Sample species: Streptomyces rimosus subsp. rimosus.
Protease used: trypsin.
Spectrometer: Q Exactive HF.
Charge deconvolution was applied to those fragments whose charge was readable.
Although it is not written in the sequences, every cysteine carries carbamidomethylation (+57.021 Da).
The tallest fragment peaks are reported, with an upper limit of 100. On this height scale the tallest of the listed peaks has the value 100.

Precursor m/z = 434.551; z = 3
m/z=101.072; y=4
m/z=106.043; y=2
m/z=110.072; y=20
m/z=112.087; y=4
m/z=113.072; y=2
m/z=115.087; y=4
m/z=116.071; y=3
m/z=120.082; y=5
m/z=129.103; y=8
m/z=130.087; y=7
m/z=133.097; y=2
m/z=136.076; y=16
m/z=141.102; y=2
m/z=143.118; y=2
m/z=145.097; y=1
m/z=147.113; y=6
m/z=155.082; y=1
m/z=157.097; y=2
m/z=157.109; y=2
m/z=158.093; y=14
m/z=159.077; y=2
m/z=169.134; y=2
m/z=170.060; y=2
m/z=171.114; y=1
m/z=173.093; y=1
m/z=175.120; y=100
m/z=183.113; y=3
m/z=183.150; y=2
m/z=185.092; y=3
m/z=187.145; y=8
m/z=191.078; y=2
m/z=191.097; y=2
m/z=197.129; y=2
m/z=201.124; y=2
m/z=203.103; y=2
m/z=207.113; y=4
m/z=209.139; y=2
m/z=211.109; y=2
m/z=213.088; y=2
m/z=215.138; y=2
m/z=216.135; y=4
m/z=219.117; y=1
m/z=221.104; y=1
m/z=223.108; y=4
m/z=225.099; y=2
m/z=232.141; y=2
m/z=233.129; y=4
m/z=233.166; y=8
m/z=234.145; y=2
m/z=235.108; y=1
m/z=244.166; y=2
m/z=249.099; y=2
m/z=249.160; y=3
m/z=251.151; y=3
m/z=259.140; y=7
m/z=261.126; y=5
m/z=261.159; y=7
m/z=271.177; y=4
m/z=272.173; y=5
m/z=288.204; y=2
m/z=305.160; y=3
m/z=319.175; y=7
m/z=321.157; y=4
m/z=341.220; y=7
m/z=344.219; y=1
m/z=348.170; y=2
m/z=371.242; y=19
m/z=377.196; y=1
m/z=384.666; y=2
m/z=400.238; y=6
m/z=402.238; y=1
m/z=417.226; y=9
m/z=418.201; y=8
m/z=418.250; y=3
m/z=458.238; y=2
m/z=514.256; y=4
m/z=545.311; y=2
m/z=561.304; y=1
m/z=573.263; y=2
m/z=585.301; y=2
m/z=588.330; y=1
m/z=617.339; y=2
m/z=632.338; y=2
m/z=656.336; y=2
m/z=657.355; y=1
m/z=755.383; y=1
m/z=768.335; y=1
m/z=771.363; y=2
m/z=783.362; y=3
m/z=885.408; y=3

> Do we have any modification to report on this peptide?
Modifications to report: none.

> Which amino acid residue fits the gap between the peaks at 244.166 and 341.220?
Difference 97.054, in line with proline (P) (residue mass 97.053).

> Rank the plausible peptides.
- TTTLYDEHPPK (prob. 0.99)

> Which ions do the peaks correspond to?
{"imm(H)": 110.072, "imm(Y)": 136.076, "b4": 417.226, "y1-H2O": 129.103, "y3": 341.220, "y1-NH3": 130.087, "y1": 147.113, "y7": 885.408, "b2-H2O": 185.092, "y2": 244.166, "b2": 203.103, "y3++": 171.114}

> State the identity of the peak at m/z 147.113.
m/z 147.113 corresponds to y1, i.e. the last residue (K), charge 1+.

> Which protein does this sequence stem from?
D-inositol 3-phosphate glycosyltransferase (tagE1, A0ABY3Z5T1), residues 61 to 71.